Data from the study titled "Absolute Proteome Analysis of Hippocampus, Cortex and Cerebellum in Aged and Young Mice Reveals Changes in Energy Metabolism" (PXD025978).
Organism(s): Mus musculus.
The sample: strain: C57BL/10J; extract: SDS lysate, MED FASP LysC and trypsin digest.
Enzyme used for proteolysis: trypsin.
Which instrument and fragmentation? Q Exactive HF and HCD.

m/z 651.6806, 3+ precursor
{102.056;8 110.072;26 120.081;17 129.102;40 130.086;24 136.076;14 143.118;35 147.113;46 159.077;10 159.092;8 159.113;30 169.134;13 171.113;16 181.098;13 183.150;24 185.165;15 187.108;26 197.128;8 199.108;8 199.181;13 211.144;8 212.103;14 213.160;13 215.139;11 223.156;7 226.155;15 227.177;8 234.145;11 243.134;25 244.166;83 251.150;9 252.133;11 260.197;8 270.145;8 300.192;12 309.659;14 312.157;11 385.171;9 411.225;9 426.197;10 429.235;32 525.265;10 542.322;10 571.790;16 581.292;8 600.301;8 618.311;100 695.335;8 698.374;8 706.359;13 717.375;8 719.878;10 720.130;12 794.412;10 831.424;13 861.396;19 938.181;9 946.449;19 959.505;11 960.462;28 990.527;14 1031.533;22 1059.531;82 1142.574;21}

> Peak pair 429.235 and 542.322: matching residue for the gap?
The gap amounts to 113.087; the matching residue is leucine or isoleucine (L/I) at residue mass 113.084.

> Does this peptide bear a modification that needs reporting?
None.

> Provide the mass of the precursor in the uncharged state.
1952.020 Da, i.e. (m/z − 1.00728) × 3.

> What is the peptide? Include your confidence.
SVIEIPTAPVDNVPSAESK
Conf.: 0.99
Competing matches: -

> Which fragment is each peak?
102.056 [immonium E], 129.102 [y1-18], 130.086 [y1-17], 147.113 [y1], 159.113 [a2], 187.108 [b2], 234.145 [y2], 252.133 [internal PTA-18], 270.145 [internal PTA], 300.192 [b3], 309.659 [y6^2], 312.157 [internal PVD], 385.171 [internal PSAE], 411.225 [b4-18], 426.197 [internal PVDN], 429.235 [b4], 525.265 [internal PVDNV], 542.322 [b5], 571.790 [y11^2], 581.292 [internal PTAPVD], 600.301 [y6-18], 618.311 [y6], 706.359 [y14^2], 717.375 [y7], 831.424 [y8], 946.449 [y9], 1142.574 [y11]

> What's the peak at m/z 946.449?
The m/z 946.449 peak is y9, meaning the last 9 residues (DNVPSAESK), charge 1+.